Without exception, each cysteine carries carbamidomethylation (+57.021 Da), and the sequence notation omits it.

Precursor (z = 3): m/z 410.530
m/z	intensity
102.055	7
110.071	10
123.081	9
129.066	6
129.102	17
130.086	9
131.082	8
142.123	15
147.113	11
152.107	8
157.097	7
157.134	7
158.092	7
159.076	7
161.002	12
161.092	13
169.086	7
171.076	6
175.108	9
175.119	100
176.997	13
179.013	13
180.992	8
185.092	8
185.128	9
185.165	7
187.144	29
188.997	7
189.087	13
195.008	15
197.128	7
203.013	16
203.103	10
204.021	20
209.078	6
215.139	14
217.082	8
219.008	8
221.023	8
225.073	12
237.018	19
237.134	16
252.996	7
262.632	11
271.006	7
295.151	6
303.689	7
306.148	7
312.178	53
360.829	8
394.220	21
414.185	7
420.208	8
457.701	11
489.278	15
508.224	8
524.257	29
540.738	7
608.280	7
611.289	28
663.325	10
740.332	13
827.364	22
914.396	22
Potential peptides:
- LTTSSESPDHR [99%]
PTMs: none
Explained intensity: 54%
Observed mass: 1228.568 Da
Residues the ladder does not order: L1-T2, P8-D9
Matched peaks: E immonium 102.06; H immonium 110.07; int(SP-CO) 157.10; y1-NH3 158.09; int(TS-CO) 161.09; int(TS-H2O) 171.08; int(TT-CO) 175.11; y1 175.12; int(SP) 185.09; a2 187.14; int(TS) 189.09; b2-H2O 197.13; int(TT) 203.10; b2 215.14; int(SE) 217.08; y4^2 262.63; y2-NH3 295.15; y5^2 306.15; y2 312.18; y7^2 414.19; y8^2 457.70; y9^2 508.22; y4 524.26; y5 611.29; y6 740.33; y7 827.36; y8 914.40

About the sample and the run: The digestion used trypsin. MS/MS on Orbitrap Exploris 480, fragmentation by HCD.